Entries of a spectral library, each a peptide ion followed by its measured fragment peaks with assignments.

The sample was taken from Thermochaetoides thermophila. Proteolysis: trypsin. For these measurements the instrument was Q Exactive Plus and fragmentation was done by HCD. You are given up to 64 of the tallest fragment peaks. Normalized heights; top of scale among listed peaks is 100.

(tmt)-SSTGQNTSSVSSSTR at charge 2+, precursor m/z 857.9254
112.087 5 R-NH3 immonium
158.093 7 y1-NH3
173.150 7
173.465 14
175.119 34 y1
230.170 47 whole tag
259.140 10 y2-NH3
276.167 7 y2
289.207 11 a1
317.202 27 b1
346.172 7 y3-NH3
376.239 9 a2
404.235 18 b2
433.205 5 y4-NH3
450.231 9 y4
453.230 12
477.288 11 a3
505.283 21 b3
520.237 7 y5-NH3
522.250 7
537.263 17 y5
562.304 12 b4
636.332 7 y6
662.370 8 a5
690.363 23 b5
723.365 10 y7
776.411 5 a6
804.406 21 b6
810.396 18 y8
821.411 7
826.907 8
833.912 7
835.914 44
839.911 12
842.920 31
848.421 8
848.920 100 p-H2O++
877.457 6 a7
893.443 7
905.456 14 b7
911.443 17 y9
992.484 16 b8
1008.464 6 y10-NH3
1025.487 20 y10
1051.525 6 a9
1061.508 12 b9-H2O
1079.517 22 b9
1150.593 6 a10
1153.542 8 y11
1160.580 6 b10-H2O
1178.583 16 b10
1210.567 26 y12
1265.616 10 b11
1311.616 15 y13
1398.648 27 y14
1485.684 21
1516.699 6
1539.706 6
1540.708 10
1542.707 12
1556.720 12
1557.718 35
1559.726 45
1560.726 71
Chance of being right: 0.99